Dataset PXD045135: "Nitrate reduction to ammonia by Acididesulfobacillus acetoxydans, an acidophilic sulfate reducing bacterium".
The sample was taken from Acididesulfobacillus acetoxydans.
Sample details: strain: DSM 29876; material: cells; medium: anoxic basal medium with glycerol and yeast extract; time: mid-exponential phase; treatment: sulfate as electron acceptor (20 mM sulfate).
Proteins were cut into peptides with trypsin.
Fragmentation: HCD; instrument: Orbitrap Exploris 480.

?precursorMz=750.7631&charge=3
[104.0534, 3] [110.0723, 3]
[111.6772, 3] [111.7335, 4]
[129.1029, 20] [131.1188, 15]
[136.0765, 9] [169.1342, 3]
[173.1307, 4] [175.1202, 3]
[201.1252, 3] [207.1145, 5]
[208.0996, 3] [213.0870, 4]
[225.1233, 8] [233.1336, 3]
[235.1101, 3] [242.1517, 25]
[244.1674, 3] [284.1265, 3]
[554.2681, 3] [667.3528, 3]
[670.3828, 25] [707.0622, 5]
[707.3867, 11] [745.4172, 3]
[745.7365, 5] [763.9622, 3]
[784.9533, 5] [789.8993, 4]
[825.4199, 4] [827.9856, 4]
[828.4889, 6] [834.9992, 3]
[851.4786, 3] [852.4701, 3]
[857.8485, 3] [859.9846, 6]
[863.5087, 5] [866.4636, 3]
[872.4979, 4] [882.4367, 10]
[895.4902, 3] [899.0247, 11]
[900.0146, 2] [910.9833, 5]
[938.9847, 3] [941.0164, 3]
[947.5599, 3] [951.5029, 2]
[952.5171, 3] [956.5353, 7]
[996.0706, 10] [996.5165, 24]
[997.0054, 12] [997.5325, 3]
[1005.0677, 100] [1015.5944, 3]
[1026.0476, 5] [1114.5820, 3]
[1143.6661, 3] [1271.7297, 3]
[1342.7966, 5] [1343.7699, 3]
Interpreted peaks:
  129.10 y1-H2O
  213.09 int(PD)
  225.12 b2-NH3
  242.15 b2
  284.13 int(PDA)
  670.38 y19+++
  763.96 y14++
  827.99 y15++
  828.49 y15++ iso1
  863.51 y16++
  899.02 y17++
  956.54 y18++
  996.07 y19-H2O++
  1005.07 y19++
  1015.59 y9
  1271.73 y11
  1342.80 y12
Top candidate: IQPDAAQAIAQKLVQRLDGSK, probability 99%
Mods: none | Formula: C97H168N30O31 | Mass error: +8.1 ppm | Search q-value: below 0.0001 | Organism: Acididesulfobacillus acetoxydans | Observed mass: 2249.267 Da